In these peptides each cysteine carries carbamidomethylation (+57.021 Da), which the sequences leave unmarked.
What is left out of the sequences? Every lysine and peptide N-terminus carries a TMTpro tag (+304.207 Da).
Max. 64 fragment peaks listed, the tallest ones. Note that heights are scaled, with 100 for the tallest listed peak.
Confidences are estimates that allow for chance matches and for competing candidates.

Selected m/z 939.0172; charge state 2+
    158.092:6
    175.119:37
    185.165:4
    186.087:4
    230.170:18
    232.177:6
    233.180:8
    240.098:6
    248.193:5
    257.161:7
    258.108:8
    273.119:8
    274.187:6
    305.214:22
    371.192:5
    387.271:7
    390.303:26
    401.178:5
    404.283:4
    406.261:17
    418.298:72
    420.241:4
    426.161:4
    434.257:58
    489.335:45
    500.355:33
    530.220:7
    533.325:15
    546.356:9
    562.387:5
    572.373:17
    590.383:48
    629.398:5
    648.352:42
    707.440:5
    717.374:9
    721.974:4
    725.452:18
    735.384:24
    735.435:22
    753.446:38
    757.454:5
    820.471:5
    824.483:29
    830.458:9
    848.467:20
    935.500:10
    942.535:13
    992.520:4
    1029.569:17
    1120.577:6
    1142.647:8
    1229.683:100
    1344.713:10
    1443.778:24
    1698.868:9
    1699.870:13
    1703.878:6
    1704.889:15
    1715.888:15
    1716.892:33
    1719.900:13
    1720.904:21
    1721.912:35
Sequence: EVDSISGQQEIIVR (99%)
PTMs: only the fixed ones | Error: -1.5 ppm | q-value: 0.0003 | From protein: Golgin subfamily A member 4 (Golga4, Q5U4E6) | Residues: 781-794 | Organism: Rattus norvegicus | Residues whose order the peaks leave open: none
Annotated peaks:
158.09 y1-NH3+
175.12 y1+
186.09 int GQ
240.10 int QE-H2O
257.16 y2-NH3+
258.11 int QE
273.12 int SGQ
274.19 y2+
305.21 tag ion
371.19 int QEI
387.27 y3+
401.18 int SGQQ
406.26 a1+
434.26 b1+
500.36 y4+
533.33 b2+
629.40 y5+
648.35 b3+
717.37 b4-H2O+
735.38 b4+
757.45 y6+
820.47 a5+
830.46 b5-H2O+
848.47 b5+
935.50 b6+
942.54 y8+
992.52 b7+
1029.57 y9+
1120.58 b8+
1142.65 y10+
1229.68 y11+
1344.71 y12+
1443.78 y13+

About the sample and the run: Source species: Rattus norvegicus. Conditions of this sample: material: whole brain. enzyme=trypsin. These are HCD spectra acquired on Orbitrap Fusion.